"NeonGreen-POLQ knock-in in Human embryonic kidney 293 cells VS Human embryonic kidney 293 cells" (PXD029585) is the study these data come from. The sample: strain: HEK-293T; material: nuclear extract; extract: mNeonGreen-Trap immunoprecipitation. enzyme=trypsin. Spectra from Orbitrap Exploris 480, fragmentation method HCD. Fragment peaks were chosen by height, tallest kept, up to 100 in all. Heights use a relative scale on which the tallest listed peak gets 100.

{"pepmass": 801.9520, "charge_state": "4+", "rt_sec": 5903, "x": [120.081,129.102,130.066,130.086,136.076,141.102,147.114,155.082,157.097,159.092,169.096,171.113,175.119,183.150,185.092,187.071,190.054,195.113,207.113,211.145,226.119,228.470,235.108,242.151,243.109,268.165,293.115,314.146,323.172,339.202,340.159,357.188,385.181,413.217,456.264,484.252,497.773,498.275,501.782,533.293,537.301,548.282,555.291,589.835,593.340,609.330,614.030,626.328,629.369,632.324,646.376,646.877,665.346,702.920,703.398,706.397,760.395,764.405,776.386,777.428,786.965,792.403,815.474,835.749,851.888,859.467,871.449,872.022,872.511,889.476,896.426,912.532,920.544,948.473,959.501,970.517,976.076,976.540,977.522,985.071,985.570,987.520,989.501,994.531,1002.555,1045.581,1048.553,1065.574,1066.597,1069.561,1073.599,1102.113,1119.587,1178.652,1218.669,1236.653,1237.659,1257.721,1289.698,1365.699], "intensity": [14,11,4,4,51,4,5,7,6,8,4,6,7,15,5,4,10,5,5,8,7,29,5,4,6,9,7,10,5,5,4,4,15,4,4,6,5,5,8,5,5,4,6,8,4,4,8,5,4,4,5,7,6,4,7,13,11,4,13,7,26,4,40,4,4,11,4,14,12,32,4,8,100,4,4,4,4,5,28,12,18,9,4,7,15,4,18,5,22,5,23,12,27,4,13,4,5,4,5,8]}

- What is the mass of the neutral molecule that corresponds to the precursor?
  The value is 3203.779 Da, the product of (m/z − 1.00728) and 4.

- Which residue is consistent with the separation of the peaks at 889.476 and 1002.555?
  The spacing comes out at 113.079. That corresponds to leucine or isoleucine (L/I), residue mass 113.084.

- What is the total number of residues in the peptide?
  31 residues long.

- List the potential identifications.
  APQPPDLGLLAYEPLGPALLLAPAPTPAERR (98%)

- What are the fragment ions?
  [(136.08, "Y immonium"), (141.10, "a2"), (155.08, "int(GP)"), (169.10, "b2"), (171.11, "int(LG)"), (175.12, "y1"), (183.15, "int(PL-CO)"), (195.11, "int(PP)"), (207.11, "int(AY-CO)"), (211.15, "int(PL)"), (226.12, "int(PQ)"), (235.11, "int(AY)"), (268.17, "int(PLG)"), (293.12, "int(YE)"), (323.17, "int(PQP)"), (339.20, "int(LGPA)"), (357.19, "int(AER)"), (497.77, "y9^2+"), (498.28, "y9^2+ M+1"), (533.29, "y10^2+"), (589.84, "y11^2+"), (614.03, "y18^3+"), (646.38, "y12^2+"), (646.88, "y12^2+ M+1"), (702.92, "y13^2+"), (776.39, "b8"), (786.97, "y15^2+"), (815.47, "y16^2+"), (872.02, "y17^2+"), (889.48, "b9"), (920.54, "y18^2+"), (976.54, "y9-H2O"), (977.52, "y9-NH3"), (985.07, "y19^2+"), (985.57, "y19^2+ M+1"), (994.53, "y9"), (1002.56, "b10"), (1048.55, "y10-NH3"), (1065.57, "y10"), (1066.60, "y20^2+"), (1073.60, "b11"), (1102.11, "y21^2+"), (1178.65, "y11"), (1236.65, "b12"), (1237.66, "b12 M+1"), (1365.70, "b13")]

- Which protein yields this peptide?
  Zinc finger protein 219 (ZNF219, Q9P2Y4), residues 343 to 373.

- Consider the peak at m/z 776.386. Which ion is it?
  The peak at m/z 776.386 belongs to b8, i.e. the first 8 residues (APQPPDLG), charge 1+.